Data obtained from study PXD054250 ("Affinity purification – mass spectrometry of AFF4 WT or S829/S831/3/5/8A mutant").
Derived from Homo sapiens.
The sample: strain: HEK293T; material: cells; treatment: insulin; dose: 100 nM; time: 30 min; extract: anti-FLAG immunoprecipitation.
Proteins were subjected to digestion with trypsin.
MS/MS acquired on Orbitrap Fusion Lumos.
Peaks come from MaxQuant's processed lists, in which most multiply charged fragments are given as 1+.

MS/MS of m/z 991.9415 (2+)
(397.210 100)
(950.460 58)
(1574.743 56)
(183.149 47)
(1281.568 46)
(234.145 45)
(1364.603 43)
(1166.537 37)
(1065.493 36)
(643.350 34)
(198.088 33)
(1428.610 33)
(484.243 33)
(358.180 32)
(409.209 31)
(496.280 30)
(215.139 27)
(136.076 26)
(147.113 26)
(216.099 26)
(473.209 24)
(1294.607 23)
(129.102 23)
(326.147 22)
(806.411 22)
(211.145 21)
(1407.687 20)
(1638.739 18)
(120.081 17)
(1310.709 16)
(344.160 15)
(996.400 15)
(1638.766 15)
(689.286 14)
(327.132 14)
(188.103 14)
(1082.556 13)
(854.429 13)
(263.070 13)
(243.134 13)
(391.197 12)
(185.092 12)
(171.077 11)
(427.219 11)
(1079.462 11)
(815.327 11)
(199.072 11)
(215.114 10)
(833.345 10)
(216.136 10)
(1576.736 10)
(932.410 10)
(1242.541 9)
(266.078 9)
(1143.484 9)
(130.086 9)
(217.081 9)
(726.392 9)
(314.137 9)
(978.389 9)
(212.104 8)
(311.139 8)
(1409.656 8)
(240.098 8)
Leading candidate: unknown
Measured neutral mass: 1981.868 Da